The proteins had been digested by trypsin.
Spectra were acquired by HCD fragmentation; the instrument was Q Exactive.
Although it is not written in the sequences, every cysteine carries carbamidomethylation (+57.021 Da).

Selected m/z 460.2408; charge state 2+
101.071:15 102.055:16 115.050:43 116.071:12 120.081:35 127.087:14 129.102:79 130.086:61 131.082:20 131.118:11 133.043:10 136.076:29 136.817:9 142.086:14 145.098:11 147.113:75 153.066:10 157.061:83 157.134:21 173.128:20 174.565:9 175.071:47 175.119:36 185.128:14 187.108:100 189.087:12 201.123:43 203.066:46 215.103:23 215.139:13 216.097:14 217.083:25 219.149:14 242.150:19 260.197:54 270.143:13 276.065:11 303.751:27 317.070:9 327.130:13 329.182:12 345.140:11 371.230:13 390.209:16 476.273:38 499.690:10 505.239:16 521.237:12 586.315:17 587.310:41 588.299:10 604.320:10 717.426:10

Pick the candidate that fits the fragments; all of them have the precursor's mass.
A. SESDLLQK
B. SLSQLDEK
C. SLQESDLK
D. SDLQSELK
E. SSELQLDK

Choose D, SDLQSELK.

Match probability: 0.99
Fragment assignments: [(129.102, "y1-H2O"), (147.113, "y1"), (130.086, "y1-NH3"), (260.197, "y2"), (175.071, "a2"), (203.066, "b2"), (587.310, "y5-NH3"), (476.273, "y4"), (586.315, "y5-H2O"), (102.055, "imm(E)"), (101.071, "imm(Q)"), (327.130, "int(QSE-H2O)"), (371.230, "y3-H2O"), (329.182, "int(LQS)"), (345.140, "int(QSE)"), (717.426, "y6"), (604.320, "y5")]